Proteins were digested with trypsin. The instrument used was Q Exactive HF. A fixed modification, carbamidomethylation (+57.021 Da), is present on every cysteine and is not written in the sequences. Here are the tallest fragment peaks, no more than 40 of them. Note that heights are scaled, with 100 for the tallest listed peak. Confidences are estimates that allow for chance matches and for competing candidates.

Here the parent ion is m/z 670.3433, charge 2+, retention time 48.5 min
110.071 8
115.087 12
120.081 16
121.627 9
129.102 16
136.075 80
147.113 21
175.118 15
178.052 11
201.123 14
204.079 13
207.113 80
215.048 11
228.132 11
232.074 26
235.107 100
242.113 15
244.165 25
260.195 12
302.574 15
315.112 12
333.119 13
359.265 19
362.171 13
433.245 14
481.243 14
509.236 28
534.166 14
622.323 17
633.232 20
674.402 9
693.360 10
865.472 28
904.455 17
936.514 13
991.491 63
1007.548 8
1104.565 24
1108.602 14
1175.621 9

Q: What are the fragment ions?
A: {"immonium F": 120.081, "y_1-H2O": 129.102, "immonium Y": 136.075, "y_1": 147.113, "a_2": 204.079, "b_2": 232.074, "y_2": 244.165, "b_3-H2O": 315.112, "b_3": 333.119, "int(PTY)": 362.171, "y_7(2+)": 433.245, "int(PTYF)": 509.236, "int(PTYFI)": 622.323, "y_7": 865.472, "y_8": 936.514, "y_9": 1007.548, "y_10": 1108.602}

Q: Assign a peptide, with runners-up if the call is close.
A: ACTAAPTYFIPK
Confidence: probable, 90%

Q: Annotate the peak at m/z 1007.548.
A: The signal at m/z 1007.548 corresponds to y_9, namely the last 9 residues (AAPTYFIPK), charge 1+.